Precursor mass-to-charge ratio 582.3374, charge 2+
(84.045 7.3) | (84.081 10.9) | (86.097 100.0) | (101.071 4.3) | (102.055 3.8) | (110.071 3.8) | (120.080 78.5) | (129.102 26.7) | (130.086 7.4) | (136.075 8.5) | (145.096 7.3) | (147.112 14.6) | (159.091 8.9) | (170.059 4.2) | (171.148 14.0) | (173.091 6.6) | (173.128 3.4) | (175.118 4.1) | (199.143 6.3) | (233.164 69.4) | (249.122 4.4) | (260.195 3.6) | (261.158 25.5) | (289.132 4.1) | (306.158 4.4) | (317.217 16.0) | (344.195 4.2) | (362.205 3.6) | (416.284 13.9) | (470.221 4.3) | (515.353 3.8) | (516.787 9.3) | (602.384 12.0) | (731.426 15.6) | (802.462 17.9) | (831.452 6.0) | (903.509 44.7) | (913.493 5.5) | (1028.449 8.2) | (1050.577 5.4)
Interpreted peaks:
| m/z | ion |
|---|---|
| 147.112 | y1 |
| 260.195 | y2 |
| 317.217 | y3 |
| 416.284 | y4 |
| 515.353 | y5 |
| 602.384 | y6 |
| 731.426 | y7 |
| 802.462 | y8 |
| 903.509 | y9 |
| 1050.577 | y10 |
| 261.158 | b2 |
| 362.205 | b3 |
| 129.102 | y1-H2O |
| 130.086 | y1-NH3 |
| 516.787 | y10-H2O²⁺ |
| 344.195 | b3-H2O |
| 233.164 | a2 |
| 145.096 | int TA-CO |
| 171.148 | int VV-CO |
| 173.091 | int TA |
| 199.143 | int VV |
| 249.122 | int FT |
| 84.045 | immonium E-H2O |
| 84.081 | immonium K-NH3 |
| 86.097 | immonium L/I |
| 102.055 | immonium E |
| 120.080 | immonium F |
Leading candidate: LFTAESVVGLK 0.99
Chemical formula: C54H90N12O16 | Precursor mass error: +0.4 ppm | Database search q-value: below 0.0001 | Protein: Coatomer subunit delta (ARCN1, A0A671UKN7) | Protein's organism: Sparus aurata | Observed mass: 1162.660 Da | Order not fixed by the main ion series: none

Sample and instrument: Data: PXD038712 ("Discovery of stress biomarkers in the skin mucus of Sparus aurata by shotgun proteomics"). The sample was taken from Sparus aurata. Sample details: material: skin mucus; treatment: hypoxia. Protease for the digest: trypsin. MS/MS acquired on Q Exactive.